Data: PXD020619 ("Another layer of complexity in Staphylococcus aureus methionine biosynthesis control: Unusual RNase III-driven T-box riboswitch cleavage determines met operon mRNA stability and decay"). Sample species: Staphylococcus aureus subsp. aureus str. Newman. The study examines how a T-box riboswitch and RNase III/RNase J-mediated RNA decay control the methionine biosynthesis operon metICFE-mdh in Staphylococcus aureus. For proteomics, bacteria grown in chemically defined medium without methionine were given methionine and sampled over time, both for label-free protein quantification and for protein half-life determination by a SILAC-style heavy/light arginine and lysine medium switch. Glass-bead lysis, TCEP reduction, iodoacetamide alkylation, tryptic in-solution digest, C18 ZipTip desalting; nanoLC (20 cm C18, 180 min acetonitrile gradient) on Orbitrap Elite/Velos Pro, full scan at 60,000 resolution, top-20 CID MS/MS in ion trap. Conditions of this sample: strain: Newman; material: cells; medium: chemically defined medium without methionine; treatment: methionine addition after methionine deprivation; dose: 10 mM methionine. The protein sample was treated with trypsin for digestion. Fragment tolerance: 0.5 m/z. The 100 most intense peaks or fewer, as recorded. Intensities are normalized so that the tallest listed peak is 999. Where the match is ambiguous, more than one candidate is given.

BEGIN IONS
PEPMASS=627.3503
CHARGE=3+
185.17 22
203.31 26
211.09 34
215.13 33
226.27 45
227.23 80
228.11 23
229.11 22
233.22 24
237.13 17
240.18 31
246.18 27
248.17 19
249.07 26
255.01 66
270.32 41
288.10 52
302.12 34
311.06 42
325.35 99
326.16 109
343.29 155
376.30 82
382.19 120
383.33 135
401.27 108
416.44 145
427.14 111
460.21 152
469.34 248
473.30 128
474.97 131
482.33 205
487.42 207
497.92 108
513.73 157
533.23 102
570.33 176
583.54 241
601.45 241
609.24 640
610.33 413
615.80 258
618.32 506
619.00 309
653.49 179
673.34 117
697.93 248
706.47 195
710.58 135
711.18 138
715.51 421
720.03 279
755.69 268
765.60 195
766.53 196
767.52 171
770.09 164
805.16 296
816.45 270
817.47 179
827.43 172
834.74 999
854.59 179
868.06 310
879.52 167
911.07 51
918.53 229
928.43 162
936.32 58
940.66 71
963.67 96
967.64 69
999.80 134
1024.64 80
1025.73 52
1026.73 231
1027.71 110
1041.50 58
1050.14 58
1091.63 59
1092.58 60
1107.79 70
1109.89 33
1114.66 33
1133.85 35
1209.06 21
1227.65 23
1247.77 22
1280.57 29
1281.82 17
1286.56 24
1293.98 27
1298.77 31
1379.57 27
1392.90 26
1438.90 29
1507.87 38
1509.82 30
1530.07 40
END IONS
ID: ATVVAPNLFEAGQLSGLGK(+8.01) (99%)
Chemical formula: C78[13C]6H138N20[15N]2O26 | Mass error: -0.2 ppm | Explained intensity: 29% | From protein: pyridoxal kinase (thiD, A0A0H3K777) | Position in protein: 133-151 | Species: Staphylococcus aureus | Order taken from the database: A1-V3, P6-N7, E10-G12, G18-K19
Identified fragments: y3 = 325.35 | a4 = 343.29 | y4 = 382.19 | y5 = 469.34 | b7 = 653.49 | b14++ = 706.47 | y7 = 710.58 | y14-H2O++ = 711.18 | y14++ = 720.03 | y15++ = 755.69 | b8 = 766.53 | y16++ = 805.16 | b17++ = 834.74 | y17++ or b18-H2O++ = 854.59 | y10 = 967.64 | b10-H2O = 1024.64 | b10-H2O 13C = 1025.73 | y11 = 1114.66 | y12 = 1227.65 | b13 = 1298.77 | y14 = 1438.90 | y15 = 1509.82